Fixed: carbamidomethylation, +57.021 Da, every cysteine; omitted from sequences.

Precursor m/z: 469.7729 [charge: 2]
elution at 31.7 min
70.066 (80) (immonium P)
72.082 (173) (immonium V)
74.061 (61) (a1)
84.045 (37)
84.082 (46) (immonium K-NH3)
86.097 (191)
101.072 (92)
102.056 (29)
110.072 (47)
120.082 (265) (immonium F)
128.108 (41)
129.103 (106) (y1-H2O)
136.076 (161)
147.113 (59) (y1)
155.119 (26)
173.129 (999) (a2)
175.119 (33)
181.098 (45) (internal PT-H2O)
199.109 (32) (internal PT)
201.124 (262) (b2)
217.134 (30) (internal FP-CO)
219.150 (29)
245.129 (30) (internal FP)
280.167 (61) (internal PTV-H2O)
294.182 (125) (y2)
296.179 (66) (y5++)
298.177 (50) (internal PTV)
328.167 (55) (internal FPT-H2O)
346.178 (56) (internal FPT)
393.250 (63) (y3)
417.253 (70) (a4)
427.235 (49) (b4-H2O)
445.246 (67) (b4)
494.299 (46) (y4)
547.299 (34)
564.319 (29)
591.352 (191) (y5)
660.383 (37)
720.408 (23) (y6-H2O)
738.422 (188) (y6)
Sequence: TVFPTVFK - very high, 99%
Modified residues: none
Molecular formula: C47H71N9O11
Calculated mass: 937.5273 Da
Error: +4.2 ppm
Matched intensity: 81%
Bonds covered: 6 of 7
Neutral mass: 937.531 Da

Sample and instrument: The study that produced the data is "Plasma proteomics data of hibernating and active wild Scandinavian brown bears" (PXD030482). The sample was taken from Ursus arctos arctos. The sample: material: blood plasma (EDTA); extract: 50K MWCO filter permeate. The digestion used trypsin. Acquired on Q Exactive HF with HCD.